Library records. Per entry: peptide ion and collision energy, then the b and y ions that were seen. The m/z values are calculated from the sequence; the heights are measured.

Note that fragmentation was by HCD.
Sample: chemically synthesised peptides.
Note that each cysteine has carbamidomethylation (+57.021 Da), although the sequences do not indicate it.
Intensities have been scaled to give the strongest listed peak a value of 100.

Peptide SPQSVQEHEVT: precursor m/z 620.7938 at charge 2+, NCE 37
110.07	73	imm(H)
120.07	52	y1
185.09	100	b2
219.13	11	y2
313.15	47	b3
400.18	25	b4
447.21	32	b8^2
485.24	66	y4
511.73	31	b9^2
577.28	20	y10^2
614.28	20	y5
627.31	6	b6
742.34	22	y6
756.35	17	b7
841.41	18	y7
893.41	15	b8
928.44	61	y8
1022.45	12	b9
1056.50	15	y9
1121.52	6	b10

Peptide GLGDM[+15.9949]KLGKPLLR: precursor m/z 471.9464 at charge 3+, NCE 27
171.11	13	b2
175.12	3	y1
228.13	1	b3
249.67	10	y4^2
288.20	1	y2
313.72	1	y5^2
342.23	1	y6^2
343.16	1	b4
394.70	1	b8^2
398.77	1	y7^2
401.29	2	y3
458.75	2	b9^2
490.20	1	b5
498.34	28	y4
536.34	10	y9^2
593.85	5	y10^2
618.29	2	b6
620.36	1	b12^2
622.36	100	y11^2
626.43	1	y5
678.91	1	y12^2
683.46	8	y6
731.38	2	b7
788.40	1	b8
796.54	4	y7
916.49	1	b9
924.64	1	y8

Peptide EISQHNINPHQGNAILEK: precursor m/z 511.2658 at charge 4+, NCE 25
147.11	6	y1
195.12	2	y3^2
243.13	4	b2
251.67	3	y4^2
276.16	4	y2
287.18	1	y5^2
344.21	1	y6^2
355.17	1	b6^2
369.54	1	y10^3
389.24	36	y3
407.55	1	y11^3
433.55	1	b11^3
436.75	1	y8^2
445.25	1	y12^3
502.32	8	y4
505.27	12	y9^2
514.25	1	b14^3
528.95	13	y14^3
553.80	30	y10^2
571.63	4	y15^3
573.36	3	y5
585.79	1	b10^2
589.64	3	b16^3
600.64	100	y16^3
610.82	9	y11^2
638.34	3	y17^3
649.82	4	b11^2
667.36	2	y12^2
678.33	1	b12^2
687.40	1	y6
709.33	1	b6
724.39	3	y13^2
735.35	1	b13^2
744.43	3	y7
770.87	1	b14^2
792.92	4	y14^2
827.41	1	b15^2
872.48	3	y8
883.95	1	b16^2
1009.54	1	y9
1106.60	1	y10